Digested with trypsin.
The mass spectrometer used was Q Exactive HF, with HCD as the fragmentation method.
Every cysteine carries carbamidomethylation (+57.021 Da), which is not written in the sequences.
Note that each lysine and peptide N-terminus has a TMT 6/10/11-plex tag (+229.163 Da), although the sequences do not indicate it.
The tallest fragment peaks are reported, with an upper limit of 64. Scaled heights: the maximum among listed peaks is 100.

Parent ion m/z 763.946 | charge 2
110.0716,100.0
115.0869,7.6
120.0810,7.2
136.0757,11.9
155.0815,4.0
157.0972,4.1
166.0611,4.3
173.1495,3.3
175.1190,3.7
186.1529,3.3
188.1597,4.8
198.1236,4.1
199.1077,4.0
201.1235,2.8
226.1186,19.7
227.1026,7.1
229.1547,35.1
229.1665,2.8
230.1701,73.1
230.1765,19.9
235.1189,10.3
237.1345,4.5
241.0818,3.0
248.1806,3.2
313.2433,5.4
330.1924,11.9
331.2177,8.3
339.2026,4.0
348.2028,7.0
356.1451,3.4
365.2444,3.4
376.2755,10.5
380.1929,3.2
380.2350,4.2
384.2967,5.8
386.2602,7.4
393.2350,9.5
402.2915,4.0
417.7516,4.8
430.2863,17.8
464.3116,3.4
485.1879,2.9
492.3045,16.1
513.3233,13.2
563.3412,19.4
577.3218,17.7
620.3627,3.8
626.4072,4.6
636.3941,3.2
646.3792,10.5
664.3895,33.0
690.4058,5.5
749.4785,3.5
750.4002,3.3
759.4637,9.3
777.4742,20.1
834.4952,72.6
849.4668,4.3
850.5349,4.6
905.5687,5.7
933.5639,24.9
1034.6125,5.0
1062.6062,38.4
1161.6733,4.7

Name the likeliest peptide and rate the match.
1) YVATLGVEVHPL (0.99)

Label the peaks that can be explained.
110.07 imm(H), 136.08 imm(Y), 157.10 internal GV, 229.15 y2, 230.17 cleaved tag, 235.12 internal HP, 237.13 internal VH, 348.20 y3-H2O, 393.24 b1, 464.31 a2, 492.30 b2, 563.34 b3, 636.39 a4, 646.38 b4-H2O, 664.39 b4, 749.48 a5, 759.46 b5-H2O, 777.47 b5, 834.50 b6, 905.57 a7, 933.56 b7, 1034.61 a8, 1062.61 b8, 1161.67 b9

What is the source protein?
GTP-binding nuclear protein Ran (RAN, P62826), residues 39 to 50.